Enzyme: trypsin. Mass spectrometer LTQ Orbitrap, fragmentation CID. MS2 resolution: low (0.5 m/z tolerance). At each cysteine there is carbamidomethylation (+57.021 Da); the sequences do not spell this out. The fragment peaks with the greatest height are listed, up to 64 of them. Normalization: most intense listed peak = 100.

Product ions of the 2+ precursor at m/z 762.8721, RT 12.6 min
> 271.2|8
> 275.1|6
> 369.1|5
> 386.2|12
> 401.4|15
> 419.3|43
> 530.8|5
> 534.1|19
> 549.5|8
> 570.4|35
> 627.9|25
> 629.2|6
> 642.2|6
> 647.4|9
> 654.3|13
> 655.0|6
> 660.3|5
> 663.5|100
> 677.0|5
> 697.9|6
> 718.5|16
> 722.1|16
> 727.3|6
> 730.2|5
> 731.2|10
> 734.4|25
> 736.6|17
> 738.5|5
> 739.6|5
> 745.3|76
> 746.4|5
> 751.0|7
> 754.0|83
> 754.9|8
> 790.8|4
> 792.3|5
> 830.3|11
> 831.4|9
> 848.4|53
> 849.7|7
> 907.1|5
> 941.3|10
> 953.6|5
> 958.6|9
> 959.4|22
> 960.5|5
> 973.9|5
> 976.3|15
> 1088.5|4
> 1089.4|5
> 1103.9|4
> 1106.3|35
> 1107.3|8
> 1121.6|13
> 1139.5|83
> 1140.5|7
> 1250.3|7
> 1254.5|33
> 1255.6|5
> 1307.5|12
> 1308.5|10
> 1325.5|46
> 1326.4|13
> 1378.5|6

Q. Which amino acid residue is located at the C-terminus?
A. Lysine, written K.

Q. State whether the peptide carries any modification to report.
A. No modification to report.

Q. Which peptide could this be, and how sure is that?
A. AQADYQNSLDGSKK
Probability correct: 99%

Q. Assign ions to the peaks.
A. 271.2 b3 | 275.1 y2 | 369.1 b4-NH3 | 386.2 b4 | 419.3 y4 | 534.1 y5 | 570.4 y10^2+ | 627.9 y11^2+ | 629.2 y6-H2O | 647.4 y6 | 654.3 y12-H2O^2+ | 660.3 b6-NH3 | 663.5 y12^2+ | 677.0 b6 | 718.5 y13-H2O^2+ | 727.3 y13^2+ | 734.4 y7 | 754.0 precursor-H2O^2+ | 830.3 y8-H2O | 848.4 y8 | 958.6 y9-H2O | 959.4 y9-NH3 | 960.5 y9-NH3 13C | 976.3 y9 | 1088.5 b10-H2O | 1089.4 b10-NH3 | 1106.3 b10 | 1107.3 b10 13C | 1139.5 y10 | 1140.5 y10 13C | 1250.3 b12 | 1254.5 y11 | 1255.6 y11 13C | 1307.5 y12-H2O | 1308.5 y12-H2O 13C | 1325.5 y12 | 1326.4 y12 13C | 1378.5 b13

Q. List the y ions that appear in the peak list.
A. y2, y4, y5, y6, y7, y8, y9, y10, y11, y12 and y13.

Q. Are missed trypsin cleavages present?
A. Missed cleavages: 1; C-terminal to K13.

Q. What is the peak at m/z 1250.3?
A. The ion at m/z 1250.3 is b12, corresponding to the first 12 residues (AQADYQNSLDGS), charge 1+.

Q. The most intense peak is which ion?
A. Assignment for m/z 663.5: y12^2+, i.e. the last 12 residues (ADYQNSLDGSKK), charge 2+.